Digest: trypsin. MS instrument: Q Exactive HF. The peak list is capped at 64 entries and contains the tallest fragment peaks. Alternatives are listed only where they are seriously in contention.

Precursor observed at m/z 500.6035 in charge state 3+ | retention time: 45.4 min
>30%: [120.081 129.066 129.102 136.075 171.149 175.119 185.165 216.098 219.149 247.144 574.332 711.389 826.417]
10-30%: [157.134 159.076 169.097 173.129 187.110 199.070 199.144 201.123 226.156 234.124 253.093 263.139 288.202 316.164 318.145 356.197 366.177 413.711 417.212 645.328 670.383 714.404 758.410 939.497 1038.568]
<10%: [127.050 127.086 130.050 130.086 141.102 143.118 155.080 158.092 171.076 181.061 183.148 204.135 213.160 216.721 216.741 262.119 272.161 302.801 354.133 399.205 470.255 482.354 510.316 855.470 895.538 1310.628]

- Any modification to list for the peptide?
  No, there is none to report.

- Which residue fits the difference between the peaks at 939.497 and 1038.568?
  It works out to 99.071, which fits valine (V) (residue mass 99.068).

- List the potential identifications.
  TNFVVIDHGQTLR (confidence 0.99)

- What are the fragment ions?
  120.081,immonium F
711.389,y6
574.332,y5
826.417,y7
216.098,b2
175.119,y1
356.197,y6^2
939.497,y8
1038.568,y9
199.070,b2-17
413.711,y7^2
288.202,y2
366.177,int IDH
158.092,y1-17
470.255,y8^2